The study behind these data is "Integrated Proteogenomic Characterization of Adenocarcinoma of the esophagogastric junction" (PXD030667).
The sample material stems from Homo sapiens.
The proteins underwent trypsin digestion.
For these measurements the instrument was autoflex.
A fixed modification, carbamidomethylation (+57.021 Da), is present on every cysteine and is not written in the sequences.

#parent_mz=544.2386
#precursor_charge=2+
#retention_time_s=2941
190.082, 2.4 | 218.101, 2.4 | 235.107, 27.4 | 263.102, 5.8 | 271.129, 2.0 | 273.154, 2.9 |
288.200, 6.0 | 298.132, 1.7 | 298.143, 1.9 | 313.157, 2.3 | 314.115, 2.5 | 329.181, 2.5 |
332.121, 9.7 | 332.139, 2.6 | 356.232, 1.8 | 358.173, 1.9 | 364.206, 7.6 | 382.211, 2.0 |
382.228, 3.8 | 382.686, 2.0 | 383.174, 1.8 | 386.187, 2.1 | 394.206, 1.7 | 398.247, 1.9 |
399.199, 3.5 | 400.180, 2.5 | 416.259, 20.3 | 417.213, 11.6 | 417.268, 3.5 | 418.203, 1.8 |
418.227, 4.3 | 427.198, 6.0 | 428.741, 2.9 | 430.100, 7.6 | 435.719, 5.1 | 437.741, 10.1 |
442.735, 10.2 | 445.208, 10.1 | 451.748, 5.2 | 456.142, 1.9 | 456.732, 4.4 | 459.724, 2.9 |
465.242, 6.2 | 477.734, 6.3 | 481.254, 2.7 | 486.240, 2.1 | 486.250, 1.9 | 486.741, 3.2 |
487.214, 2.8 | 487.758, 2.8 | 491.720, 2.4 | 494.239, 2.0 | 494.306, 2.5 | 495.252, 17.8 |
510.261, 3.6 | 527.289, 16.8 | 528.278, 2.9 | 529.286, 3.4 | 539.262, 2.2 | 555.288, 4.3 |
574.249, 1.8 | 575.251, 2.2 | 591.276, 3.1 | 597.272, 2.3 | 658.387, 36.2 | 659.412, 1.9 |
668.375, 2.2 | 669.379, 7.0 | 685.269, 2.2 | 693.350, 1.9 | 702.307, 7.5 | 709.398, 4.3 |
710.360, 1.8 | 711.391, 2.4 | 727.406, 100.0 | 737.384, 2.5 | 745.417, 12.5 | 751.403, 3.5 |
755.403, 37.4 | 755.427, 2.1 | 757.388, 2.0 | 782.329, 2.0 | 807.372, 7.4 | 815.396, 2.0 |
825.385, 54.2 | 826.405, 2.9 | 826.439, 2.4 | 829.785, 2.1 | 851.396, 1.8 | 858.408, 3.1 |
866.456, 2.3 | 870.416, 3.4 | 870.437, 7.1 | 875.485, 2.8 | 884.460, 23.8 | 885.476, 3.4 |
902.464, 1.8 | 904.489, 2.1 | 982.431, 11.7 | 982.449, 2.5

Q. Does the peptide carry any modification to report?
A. Yes, list phosphorylation on S3.

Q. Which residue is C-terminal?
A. R = arginine.

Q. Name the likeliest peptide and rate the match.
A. DFS(+79.97)LEQLR - 99%

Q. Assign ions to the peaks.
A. 727.406 -> y6-H3PO4, 825.385 -> y6, 658.387 -> y5, 235.107 -> a2, 416.259 -> y3, 495.252 -> precursor-H3PO4²⁺, 527.289 -> y4-H2O, 437.741 -> y7-H3PO4²⁺, 445.208 -> b4-H3PO4, 332.121 -> b3-H3PO4, 364.206 -> y6-H3PO4²⁺, 430.100 -> b3, 702.307 -> b6-H3PO4, 807.372 -> y6-H2O, 288.200 -> y2, 263.102 -> b2, 273.154 -> y4²⁺, 528.278 -> y4-NH3, 815.396 -> b7-H3PO4, 398.247 -> y3-H2O, 574.249 -> b5-H3PO4

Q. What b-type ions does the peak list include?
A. b2 and b3.

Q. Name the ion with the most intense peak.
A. The ion y6-H3PO4 gives the peak at m/z 727.406; it corresponds to the last 6 residues (SLEQLR), charge 1+ after loss of phosphoric acid.